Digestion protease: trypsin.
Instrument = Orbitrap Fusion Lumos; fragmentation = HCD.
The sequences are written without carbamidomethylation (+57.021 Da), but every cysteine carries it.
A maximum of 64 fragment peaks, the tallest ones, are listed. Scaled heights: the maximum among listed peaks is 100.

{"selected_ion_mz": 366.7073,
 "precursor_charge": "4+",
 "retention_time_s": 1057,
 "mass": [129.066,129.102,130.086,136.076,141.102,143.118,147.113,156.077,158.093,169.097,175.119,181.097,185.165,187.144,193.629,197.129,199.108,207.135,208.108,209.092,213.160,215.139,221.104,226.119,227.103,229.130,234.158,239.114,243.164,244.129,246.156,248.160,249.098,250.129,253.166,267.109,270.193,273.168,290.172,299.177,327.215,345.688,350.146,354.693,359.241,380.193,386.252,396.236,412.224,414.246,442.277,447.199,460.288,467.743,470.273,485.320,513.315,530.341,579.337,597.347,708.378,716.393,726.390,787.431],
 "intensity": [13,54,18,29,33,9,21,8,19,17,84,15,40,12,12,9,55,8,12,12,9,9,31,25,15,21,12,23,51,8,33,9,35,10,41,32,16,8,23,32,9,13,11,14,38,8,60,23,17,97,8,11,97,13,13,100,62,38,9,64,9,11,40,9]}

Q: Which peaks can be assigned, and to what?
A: 175.119 y1 +R; 246.156 y2 +A; 359.241 y3 +L; 460.288 y4 +T; 597.347 y5 +H; 299.177 y5 2+; 726.390 y6 +E; 412.224 y7 2+ +P; 270.193 b2 +LR; 327.215 b3 +G; 414.246 b4 +S; 513.315 b5 +V; 158.093 y1-NH3; 229.130 y2-NH3; 442.277 y4-H2O; 579.337 y5-H2O; 290.172 y5-H2O 2+; 708.378 y6-H2O; 354.693 y6-H2O 2+; 467.743 y8-NH3 2+; 253.166 b2-NH3; 396.236 b4-H2O; 386.252 a4; 485.320 a5; 187.144 internal-TL-CO; 197.129 internal-TL-H2O; 199.108 internal-PE-CO; 209.092 internal-PE-H2O; 215.139 internal-TL; 221.104 internal-HT-H2O; 226.119 internal-QP; 227.103 internal-PE; 239.114 internal-HT; 244.129 internal-GSV; 249.098 internal-EH-H2O; 267.109 internal-EH

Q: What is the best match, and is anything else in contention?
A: LRGSVQPEHTLAR
Match confidence: 0.99

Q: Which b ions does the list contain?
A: b2, b3, b4 and b5.